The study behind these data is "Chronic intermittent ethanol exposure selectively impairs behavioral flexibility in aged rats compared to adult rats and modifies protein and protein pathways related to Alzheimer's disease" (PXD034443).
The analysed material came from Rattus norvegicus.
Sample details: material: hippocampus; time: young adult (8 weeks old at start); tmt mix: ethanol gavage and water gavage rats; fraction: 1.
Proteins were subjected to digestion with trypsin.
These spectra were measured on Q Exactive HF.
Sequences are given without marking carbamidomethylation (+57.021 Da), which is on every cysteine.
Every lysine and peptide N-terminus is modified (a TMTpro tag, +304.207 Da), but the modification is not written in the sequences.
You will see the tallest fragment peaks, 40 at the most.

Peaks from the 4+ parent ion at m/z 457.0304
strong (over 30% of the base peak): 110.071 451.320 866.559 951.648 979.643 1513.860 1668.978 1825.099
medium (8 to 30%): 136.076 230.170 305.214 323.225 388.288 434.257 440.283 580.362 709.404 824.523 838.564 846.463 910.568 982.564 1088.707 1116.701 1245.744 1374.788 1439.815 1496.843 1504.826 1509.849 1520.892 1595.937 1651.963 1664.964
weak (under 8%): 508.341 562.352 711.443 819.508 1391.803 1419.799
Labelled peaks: 110.071 = immonium H, 305.214 = tag ion, 434.257 = b1, 451.320 = y1, 562.352 = y2-H2O, 580.362 = y2, 709.404 = y3, 838.564 = a2, 846.463 = y4, 866.559 = b2, 951.648 = a3, 979.643 = b3, 1088.707 = a4, 1116.701 = b4, 1245.744 = b5, 1374.788 = b6, 1825.099 = p
Leading candidate: EKIHEEK
Estimated confidence: 99%
Close rivals: none
Modifications: only the fixed ones; Elemental formula: C63[13C]21H140N14[15N]6O23; Mass error: -0.1 ppm; Explained intensity: 63%; Backbone bonds with an ion: 6 of 6; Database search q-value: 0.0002; Observed mass: 1824.092 Da; Order taken from the database: none